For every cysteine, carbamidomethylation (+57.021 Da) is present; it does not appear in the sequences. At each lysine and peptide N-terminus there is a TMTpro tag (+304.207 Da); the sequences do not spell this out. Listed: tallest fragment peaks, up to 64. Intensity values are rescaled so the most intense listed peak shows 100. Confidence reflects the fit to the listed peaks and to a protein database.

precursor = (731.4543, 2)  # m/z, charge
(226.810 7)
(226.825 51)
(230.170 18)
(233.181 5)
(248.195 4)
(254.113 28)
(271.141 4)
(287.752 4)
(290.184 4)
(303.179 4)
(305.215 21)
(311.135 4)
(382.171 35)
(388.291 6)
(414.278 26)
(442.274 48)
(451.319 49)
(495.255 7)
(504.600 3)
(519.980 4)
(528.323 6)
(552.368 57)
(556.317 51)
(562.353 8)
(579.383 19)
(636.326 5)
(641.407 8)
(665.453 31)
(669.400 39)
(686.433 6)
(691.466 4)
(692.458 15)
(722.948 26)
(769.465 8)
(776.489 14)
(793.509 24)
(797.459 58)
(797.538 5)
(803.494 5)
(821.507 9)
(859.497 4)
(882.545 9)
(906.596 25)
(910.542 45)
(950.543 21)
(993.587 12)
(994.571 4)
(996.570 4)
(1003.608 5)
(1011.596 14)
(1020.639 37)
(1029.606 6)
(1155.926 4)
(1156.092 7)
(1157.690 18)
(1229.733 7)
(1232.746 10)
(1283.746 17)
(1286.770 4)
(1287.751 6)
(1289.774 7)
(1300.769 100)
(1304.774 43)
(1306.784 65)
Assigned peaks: 451.32: y1+ +K, 552.37: y2+ +T, 665.45: y3+ +I, 793.51: y4+ +Q, 906.60: y5+ +L, 1020.64: y6+ +N, 442.27: b1+ +H, 556.32: b2+ +N, 669.40: b3+ +L, 797.46: b4+ +Q, 910.54: b5+ +I, 1011.60: b6+ +T, 776.49: y4-NH3+, 1003.61: y6-NH3+, 993.59: b6-H2O+, 994.57: b6-NH3+, 414.28: a1+, 528.32: a2+, 641.41: a3+, 769.47: a4+, 882.55: a5+, 722.95: precursor-NH3++, 305.22: cleaved tag
Suggested sequence: HNLQITK [firm, 99%]
PTMs: only the fixed ones
Theoretical neutral mass: 1460.8960 Da
Precursor error: -1.4 ppm
Matched intensity: 51%
Cleavages seen: 6 of 6
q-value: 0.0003
Residues the ladder does not order: none

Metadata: The enzyme used for digestion was trypsin. Recorded on Orbitrap Fusion Lumos.